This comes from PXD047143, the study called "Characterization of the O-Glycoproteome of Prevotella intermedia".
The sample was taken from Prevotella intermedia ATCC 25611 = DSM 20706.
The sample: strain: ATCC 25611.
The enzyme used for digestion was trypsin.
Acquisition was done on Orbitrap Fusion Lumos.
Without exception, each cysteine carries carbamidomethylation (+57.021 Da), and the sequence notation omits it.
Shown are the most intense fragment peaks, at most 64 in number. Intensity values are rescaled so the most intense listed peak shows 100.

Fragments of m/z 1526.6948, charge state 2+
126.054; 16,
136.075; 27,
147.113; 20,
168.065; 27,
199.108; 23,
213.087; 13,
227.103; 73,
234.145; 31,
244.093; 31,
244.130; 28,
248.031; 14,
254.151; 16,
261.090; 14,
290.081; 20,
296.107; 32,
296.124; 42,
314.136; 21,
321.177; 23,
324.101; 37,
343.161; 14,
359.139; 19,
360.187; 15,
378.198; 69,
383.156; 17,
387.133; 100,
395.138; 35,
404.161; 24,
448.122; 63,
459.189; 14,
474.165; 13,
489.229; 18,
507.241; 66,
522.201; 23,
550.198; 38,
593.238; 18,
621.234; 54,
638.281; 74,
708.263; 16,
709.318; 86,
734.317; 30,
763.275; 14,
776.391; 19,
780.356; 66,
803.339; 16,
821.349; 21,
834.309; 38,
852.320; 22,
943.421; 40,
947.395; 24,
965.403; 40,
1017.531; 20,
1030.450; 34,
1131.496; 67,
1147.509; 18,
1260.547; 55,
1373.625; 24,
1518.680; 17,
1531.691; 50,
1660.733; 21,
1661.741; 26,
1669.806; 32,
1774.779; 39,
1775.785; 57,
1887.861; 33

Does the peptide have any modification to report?
No modifications to list.

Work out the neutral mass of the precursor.
Take the m/z, subtract 1.00728, multiply what remains by 2, and you get 3051.375 Da.

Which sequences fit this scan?
GSSPECYAISLLNEGTIETSYAAMEGSSK, 99%

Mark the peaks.
* 147.113 = y1
* 234.145 = y2
* 321.177 = y3
* 378.198 = y4
* 507.241 = y5
* 638.281 = y6
* 709.318 = y7
* 780.356 = y8
* 943.421 = y9
* 1030.450 = y10
* 1131.496 = y11
* 1260.547 = y12
* 1373.625 = y13
* 1531.691 = y15
* 1660.733 = y16
* 1774.779 = y17
* 1887.861 = y18
* 852.320 = b8
* 965.403 = b9
* 360.187 = y4-H2O
* 489.229 = y5-H2O
* 763.275 = b7-H2O
* 834.309 = b8-H2O
* 947.395 = b9-H2O
* 1147.509 = b11-H2O
* 1661.741 = b16-H2O
* 199.108 = internal PE-CO
* 227.103 = internal PE
* 244.093 = internal NE
* 261.090 = internal ME
* 290.081 = internal EC
* 296.107 = internal CY-CO
* 296.124 = internal SPE-H2O
* 314.136 = internal SPE
* 324.101 = internal CY
* 387.133 = internal PEC
* 395.138 = internal CYA
* 474.165 = internal SPEC
* 550.198 = internal PECY
* 621.234 = internal PECYA
* 734.317 = internal PECYAI
* 136.075 = imm. Y
* 1775.785 = y17 iso1

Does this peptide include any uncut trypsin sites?
No, none.

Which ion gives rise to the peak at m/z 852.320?
The signal at m/z 852.320 corresponds to b8, namely the first 8 residues (GSSPECYA), charge 1+.

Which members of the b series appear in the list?
b8 and b9.